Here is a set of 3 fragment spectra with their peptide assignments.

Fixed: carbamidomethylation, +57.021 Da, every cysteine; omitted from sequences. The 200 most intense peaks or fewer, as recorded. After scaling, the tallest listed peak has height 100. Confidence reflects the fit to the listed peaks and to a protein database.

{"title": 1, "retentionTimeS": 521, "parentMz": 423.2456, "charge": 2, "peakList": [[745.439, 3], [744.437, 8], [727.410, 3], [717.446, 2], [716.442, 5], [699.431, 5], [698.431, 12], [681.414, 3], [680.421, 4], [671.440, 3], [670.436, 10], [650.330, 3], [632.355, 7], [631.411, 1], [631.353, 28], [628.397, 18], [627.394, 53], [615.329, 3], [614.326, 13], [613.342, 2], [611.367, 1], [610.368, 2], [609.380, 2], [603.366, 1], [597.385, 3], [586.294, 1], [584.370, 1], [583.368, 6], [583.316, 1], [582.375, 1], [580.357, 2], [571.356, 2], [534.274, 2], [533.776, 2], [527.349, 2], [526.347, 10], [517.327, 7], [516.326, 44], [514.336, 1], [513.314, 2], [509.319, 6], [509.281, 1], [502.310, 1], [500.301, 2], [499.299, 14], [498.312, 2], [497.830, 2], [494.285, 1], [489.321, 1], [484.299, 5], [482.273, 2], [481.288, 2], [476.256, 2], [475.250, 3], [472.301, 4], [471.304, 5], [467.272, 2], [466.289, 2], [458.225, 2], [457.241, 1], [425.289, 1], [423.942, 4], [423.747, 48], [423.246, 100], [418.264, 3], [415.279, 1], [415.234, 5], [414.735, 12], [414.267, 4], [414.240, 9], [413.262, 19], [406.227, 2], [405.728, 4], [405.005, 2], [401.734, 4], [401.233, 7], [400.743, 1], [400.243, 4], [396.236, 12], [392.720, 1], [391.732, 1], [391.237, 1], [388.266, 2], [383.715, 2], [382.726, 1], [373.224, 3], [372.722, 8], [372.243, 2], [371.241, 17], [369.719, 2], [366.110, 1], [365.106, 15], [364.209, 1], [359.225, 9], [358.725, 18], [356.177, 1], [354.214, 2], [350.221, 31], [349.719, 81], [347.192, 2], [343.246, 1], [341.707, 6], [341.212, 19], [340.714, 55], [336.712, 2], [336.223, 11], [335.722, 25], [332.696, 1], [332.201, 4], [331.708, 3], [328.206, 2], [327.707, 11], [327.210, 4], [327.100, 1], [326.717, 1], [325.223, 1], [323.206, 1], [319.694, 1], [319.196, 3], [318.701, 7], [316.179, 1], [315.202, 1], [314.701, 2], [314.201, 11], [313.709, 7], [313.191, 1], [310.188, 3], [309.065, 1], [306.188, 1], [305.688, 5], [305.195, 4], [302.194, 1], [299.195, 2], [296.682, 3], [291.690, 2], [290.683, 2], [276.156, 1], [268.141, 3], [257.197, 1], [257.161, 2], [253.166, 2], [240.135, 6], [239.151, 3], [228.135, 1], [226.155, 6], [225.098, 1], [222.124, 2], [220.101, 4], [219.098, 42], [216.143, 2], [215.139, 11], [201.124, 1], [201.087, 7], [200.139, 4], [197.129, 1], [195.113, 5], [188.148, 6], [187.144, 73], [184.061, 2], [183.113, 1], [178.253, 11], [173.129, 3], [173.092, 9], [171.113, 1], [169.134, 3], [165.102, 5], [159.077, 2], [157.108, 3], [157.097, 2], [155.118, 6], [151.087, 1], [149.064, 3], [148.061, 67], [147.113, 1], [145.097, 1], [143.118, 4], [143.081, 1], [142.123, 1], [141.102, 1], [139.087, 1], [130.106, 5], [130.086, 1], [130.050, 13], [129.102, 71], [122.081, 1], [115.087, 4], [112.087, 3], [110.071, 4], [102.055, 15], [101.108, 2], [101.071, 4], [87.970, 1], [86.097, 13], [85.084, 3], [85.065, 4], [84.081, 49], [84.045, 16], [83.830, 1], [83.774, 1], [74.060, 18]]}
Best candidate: TLRQKAE
P(correct): 99%
Other candidates: n/a
Precursor neutral mass: 844.477 Da
Fragment annotation: y1 at 148.061; y2 at 219.098; y3 at 347.192; y4 at 475.250; y5 at 631.353; y5 2+ at 316.179; y6 at 744.437; y6 2+ at 372.722; b2 at 215.139; b3 at 371.241; b4 at 499.299; b5 at 627.394; b5 2+ at 314.201; b6 at 698.431; b6 2+ at 349.719; y1-H2O at 130.050; y2-H2O at 201.087; y4-H2O at 457.241; y4-NH3 at 458.225; y5-H2O at 613.342; y5-NH3 at 614.326; y6-NH3 at 727.410; y6-NH3 2+ at 364.209; b2-H2O at 197.129; b3-NH3 at 354.214; b4-H2O at 481.288; b4-NH3 at 482.273; b5-H2O at 609.380; b5-NH3 at 610.368; b5-H2O 2+ at 305.195; b5-NH3 2+ at 305.688; b6-H2O at 680.421; b6-H2O 2+ at 340.714; a1 at 74.060; a2 at 187.144; a3 at 343.246; a4 at 471.304; a6 at 670.436; precursor-H2O 2+ at 414.240; precursor-NH3 2+ at 414.735; precursor 2+ at 423.246; KA internal at 200.139; QK internal at 257.161; RQK internal at 413.262; RQKA internal at 484.299; LRQK internal at 526.347; immonium E-H2O at 84.045; immonium K-NH3 at 84.081; immonium L/I at 86.097; immonium Q at 101.071; immonium K at 101.108; immonium E at 102.055; immonium R-NH3 at 112.087; immonium K-NH3 13C at 85.084; y1 13C at 149.064; a2 13C at 188.148; b2 13C at 216.143; y2 13C at 220.101; b5-NH3 2+ 13C at 306.188; b5 2+ 13C at 314.701; b5 2+ 13C2 at 315.202; b6-H2O 2+ 13C at 341.212; b6 2+ 13C at 350.221; b3 13C at 372.243; y6 2+ 13C at 373.224; RQK internal 13C at 414.267; precursor-NH3 2+ 13C at 415.234; precursor 2+ 13C at 423.747; y4 13C at 476.256; b4 13C at 500.301; LRQK internal 13C at 527.349; b5-NH3 13C at 611.367; y5-NH3 13C at 615.329; b5 13C at 628.397; y5 13C at 632.355; a6 13C at 671.440; b6 13C at 699.431; y6 13C at 745.439

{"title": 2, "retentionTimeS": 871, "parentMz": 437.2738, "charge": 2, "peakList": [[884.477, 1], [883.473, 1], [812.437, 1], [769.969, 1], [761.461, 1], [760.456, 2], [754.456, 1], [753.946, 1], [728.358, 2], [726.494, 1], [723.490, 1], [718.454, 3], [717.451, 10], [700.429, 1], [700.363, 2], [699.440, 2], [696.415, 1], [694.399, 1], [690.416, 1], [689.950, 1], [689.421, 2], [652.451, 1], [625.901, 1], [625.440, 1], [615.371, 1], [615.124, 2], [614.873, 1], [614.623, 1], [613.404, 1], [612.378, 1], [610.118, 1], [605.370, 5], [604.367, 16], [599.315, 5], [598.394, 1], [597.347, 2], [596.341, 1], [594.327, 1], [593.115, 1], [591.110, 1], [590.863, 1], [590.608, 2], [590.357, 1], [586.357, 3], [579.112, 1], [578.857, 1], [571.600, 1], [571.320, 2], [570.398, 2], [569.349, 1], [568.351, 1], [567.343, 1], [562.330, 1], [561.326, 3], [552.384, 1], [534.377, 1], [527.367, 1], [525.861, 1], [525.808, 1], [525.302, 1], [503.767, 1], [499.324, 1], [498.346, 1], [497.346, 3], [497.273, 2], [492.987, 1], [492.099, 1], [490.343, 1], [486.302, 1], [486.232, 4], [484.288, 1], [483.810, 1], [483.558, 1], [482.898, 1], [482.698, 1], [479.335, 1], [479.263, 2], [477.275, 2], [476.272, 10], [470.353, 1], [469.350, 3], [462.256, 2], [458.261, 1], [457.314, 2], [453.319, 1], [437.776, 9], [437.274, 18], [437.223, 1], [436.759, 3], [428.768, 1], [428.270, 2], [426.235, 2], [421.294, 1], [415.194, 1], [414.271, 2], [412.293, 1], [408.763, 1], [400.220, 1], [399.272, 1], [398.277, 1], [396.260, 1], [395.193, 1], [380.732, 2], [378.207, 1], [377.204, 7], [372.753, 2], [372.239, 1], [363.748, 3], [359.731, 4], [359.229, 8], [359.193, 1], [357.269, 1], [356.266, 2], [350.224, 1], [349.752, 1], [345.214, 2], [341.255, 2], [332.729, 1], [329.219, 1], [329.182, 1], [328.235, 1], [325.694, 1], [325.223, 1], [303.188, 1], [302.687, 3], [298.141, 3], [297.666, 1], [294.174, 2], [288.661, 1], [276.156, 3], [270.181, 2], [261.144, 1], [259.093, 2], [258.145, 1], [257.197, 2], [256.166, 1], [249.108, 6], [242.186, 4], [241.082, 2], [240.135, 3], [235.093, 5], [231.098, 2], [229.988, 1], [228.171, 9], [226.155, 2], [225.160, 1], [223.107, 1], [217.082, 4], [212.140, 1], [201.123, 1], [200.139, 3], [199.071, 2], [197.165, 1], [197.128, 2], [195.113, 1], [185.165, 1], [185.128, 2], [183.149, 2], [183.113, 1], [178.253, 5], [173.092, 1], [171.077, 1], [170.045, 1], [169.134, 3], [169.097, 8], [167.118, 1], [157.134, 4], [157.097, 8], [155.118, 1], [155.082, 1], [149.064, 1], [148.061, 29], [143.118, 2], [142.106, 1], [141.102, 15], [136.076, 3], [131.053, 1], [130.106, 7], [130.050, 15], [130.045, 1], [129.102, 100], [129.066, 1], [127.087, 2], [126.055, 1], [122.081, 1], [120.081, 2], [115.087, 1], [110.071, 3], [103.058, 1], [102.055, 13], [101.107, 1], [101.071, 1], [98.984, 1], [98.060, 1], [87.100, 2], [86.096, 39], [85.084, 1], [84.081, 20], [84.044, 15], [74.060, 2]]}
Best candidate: GVIKVKTE
P(correct): 99%
Other candidates: n/a
Organism: Homo sapiens
Precursor neutral mass: 872.533 Da
Fragment annotation: y1 at 148.061; y2 at 249.108; y3 at 377.204; y4 at 476.272; y5 at 604.367; y5 2+ at 302.687; y6 at 717.451; y6 2+ at 359.229; y7 2+ at 408.763; b2 at 157.097; b3 at 270.181; b4 at 398.277; b5 at 497.346; b6 at 625.440; b7 at 726.494; b7 2+ at 363.748; y1-H2O at 130.050; y2-H2O at 231.098; y3-H2O at 359.193; y4-H2O at 458.261; y5-H2O at 586.357; y5-NH3 2+ at 294.174; y6-H2O at 699.440; y6-NH3 at 700.429; y6-H2O 2+ at 350.224; b5-H2O at 479.335; a2 at 129.102; a3 at 242.186; a5 at 469.350; precursor-H2O 2+ at 428.270; precursor 2+ at 437.274; KV internal at 228.171; VKT internal at 329.219; VIK internal at 341.255; KVK internal at 356.266; KVKT internal at 457.314; immonium T at 74.060; immonium E-H2O at 84.044; immonium K-NH3 at 84.081; immonium L/I at 86.096; immonium K at 101.107; immonium E at 102.055; immonium K-NH3 13C at 85.084; immonium L/I 13C at 87.100; immonium E 13C at 103.058; a2 13C at 130.106; y1-H2O 13C at 131.053; y1 13C at 149.064; y5 2+ 13C at 303.188; KVK internal 13C at 357.269; y6 2+ 13C at 359.731; y3 13C at 378.207; precursor-H2O 2+ 13C at 428.768; precursor 2+ 13C at 437.776; a5 13C at 470.353; y4 13C at 477.275; b5 13C at 498.346; y5 13C at 605.370; y6 13C at 718.454

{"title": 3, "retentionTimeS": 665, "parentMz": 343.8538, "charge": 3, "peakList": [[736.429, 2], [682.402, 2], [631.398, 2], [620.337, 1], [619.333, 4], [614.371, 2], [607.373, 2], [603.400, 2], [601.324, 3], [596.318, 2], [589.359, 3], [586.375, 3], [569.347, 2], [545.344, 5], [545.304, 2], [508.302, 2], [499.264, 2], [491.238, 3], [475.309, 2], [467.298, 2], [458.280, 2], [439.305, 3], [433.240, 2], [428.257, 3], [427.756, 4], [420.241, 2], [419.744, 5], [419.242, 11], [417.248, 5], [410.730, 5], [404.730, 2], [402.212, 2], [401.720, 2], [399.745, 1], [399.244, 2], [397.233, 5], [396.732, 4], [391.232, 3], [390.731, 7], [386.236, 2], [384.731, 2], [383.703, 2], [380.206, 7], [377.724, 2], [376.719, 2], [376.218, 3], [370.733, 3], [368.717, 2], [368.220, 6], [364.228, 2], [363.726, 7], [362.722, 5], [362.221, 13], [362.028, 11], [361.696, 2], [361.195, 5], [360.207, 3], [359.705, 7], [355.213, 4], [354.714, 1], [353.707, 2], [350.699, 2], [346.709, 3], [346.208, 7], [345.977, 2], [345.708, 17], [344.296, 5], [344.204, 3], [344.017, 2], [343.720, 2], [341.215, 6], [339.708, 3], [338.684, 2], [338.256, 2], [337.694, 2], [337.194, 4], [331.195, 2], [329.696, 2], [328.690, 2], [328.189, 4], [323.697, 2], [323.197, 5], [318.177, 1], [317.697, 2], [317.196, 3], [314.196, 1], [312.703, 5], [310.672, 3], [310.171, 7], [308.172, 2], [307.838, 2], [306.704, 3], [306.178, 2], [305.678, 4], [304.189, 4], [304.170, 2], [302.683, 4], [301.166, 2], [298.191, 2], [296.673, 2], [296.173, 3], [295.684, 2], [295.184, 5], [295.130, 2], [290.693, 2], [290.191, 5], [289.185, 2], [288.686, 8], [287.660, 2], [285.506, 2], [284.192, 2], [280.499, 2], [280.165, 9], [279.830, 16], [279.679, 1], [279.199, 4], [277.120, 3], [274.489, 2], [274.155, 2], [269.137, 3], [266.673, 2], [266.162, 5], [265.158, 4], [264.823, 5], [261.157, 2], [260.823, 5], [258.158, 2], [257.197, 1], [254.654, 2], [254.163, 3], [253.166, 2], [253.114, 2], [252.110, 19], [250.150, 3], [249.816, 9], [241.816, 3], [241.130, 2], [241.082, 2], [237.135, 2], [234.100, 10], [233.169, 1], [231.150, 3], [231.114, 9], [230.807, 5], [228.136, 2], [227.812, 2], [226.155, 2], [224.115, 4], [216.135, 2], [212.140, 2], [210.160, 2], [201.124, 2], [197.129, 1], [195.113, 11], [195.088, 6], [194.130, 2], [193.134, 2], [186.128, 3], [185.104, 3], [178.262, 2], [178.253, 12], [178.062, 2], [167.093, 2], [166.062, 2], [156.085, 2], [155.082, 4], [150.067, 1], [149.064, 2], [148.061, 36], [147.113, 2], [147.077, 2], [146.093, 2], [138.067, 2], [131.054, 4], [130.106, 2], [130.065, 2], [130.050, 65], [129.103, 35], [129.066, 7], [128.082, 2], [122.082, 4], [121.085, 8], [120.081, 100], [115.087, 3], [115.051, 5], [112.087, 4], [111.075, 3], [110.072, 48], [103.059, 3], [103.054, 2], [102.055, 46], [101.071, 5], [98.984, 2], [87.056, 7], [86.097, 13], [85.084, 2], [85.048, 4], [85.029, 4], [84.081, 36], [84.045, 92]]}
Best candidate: GGHKKVQFE
P(correct): 99%
Other candidates: n/a
Organism: Homo sapiens
Precursor neutral mass: 1028.540 Da
Fragment annotation: y1 at 148.061; y2 at 295.130; b2 at 115.051; b3 at 252.110; b4 at 380.206; b5 at 508.302; b5 2+ at 254.654; b6 at 607.373; b6 2+ at 304.189; b7 2+ at 368.220; y1-H2O at 130.050; y2-H2O at 277.120; b3-H2O at 234.100; b6-H2O at 589.359; b6-H2O 2+ at 295.184; b7-NH3 2+ at 359.705; b8-NH3 2+ at 433.240; a2 at 87.056; a3 at 224.115; immonium E-H2O at 84.045; immonium K-NH3 at 84.081; immonium Q at 101.071; immonium E at 102.055; immonium H at 110.072; immonium F at 120.081; immonium E-H2O 13C at 85.048; immonium K-NH3 13C at 85.084; immonium E 13C at 103.059; immonium H 13C at 111.075; immonium F 13C at 121.085; y1-H2O 13C at 131.054; y1 13C at 149.064; b3 13C at 253.114; b6-H2O 2+ 13C at 295.684; b7-NH3 2+ 13C at 360.207

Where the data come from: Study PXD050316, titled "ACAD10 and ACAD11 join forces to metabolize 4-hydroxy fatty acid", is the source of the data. The analysed material came from Homo sapiens. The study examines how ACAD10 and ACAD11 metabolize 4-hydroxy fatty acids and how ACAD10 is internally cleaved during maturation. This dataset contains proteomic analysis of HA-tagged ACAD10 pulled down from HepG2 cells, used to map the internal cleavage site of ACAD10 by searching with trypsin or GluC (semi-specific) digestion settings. HA/SBP-tagged ACAD10 affinity-purified from HepG2 lysate with anti-HA or streptavidin beads; S-Trap digestion with trypsin/LysC; nano-LC reversed-phase C18 gradient; Orbitrap Fusion Lumos DDA with HCD, Orbitrap MS1/MS2; Proteome Discoverer Sequest search. The sample: material: cell lysate affinity pull-down; extract: anti-HA pull-down. Digestion was done with Glu-C. Recorded with HCD fragmentation (instrument: Orbitrap Fusion Lumos).